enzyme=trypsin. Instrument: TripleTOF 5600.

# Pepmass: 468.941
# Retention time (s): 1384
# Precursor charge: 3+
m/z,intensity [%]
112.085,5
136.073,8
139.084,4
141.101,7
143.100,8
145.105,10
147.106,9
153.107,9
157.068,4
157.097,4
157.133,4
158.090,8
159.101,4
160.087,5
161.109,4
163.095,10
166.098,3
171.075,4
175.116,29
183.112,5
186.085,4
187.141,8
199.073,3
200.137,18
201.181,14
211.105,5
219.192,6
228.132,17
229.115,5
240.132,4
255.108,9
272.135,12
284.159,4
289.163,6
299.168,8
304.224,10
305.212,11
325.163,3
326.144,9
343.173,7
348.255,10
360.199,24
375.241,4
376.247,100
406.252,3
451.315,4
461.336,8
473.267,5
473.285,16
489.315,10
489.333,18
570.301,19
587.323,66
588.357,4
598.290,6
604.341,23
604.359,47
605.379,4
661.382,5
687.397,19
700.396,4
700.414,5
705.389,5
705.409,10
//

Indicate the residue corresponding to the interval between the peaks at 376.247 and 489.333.
With a residue mass of 113.084, leucine or isoleucine (L/I) matches the gap of 113.086.

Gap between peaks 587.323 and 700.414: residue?
Gap of 113.091 observed, consistent with residue mass 113.084 for leucine or isoleucine (L/I).

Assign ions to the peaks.
Imm-R-NH3 112.085, y1-NH3 158.090, y1 175.116, y2-NH3 272.135, y2 289.163, internal NLA 299.168, tag ion 305.212, y3-NH3 343.173, a1 348.255, y3 360.199, b1 376.247, a2 461.336, y4 473.285, b2 489.333, y5-NH3 570.301, y5 587.323, b3 604.359, b4-H2O 687.397, y6 700.414, b4 705.409

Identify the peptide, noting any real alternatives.
[iTRAQ8plex]-AIDTINLANR
Match confidence: secure, 99%